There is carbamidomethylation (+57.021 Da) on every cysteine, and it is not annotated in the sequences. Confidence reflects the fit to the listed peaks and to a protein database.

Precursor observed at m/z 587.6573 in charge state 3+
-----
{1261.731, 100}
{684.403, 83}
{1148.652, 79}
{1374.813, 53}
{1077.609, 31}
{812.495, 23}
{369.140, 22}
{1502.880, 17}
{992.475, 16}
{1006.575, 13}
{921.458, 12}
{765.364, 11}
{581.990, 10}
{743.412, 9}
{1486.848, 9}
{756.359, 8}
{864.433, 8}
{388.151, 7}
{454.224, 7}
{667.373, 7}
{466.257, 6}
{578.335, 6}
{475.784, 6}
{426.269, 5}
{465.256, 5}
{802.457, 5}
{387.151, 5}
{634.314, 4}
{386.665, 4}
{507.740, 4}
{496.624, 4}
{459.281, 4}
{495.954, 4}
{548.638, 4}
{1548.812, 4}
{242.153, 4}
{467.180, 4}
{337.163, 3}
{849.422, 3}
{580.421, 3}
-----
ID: EEQILAAGHKPGLLER [firm]
Modified residues: none
Chemical formula: C77H129N23O24
Precursor mass error: -4.5 ppm
Intensity explained: 74%
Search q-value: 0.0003
Species: Mus musculus
Neutral mass: 1759.950 Da
Residues the ladder does not order: G8-H9, P11-R16
Peak labels: y6 = 684.40 | y7 = 812.50 | y9 = 1006.58 | y10 = 1077.61 | y11 = 1148.65 | y12 = 1261.73 | y13 = 1374.81 | y14 = 1502.88 | b3 = 387.15 | y6-NH3 = 667.37 | b3-H2O = 369.14 | parent-NH3 3+ = 581.99 | int(AAGH) = 337.16 | int(QILA) = 426.27

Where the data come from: The sample was sourced from Mus musculus. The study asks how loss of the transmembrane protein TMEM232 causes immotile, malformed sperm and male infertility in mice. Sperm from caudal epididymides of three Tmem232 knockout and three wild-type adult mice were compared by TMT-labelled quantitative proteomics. Recorded for this sample: material: sperm from caudal epididymis; time: 8 weeks old; multiplexed genotypes: Tmem232 knockout and wild type. Proteolysis was carried out with trypsin. Measured on timsTOF Pro. Where isotope peaks gave a fragment's charge, it was converted to its singly charged m/z.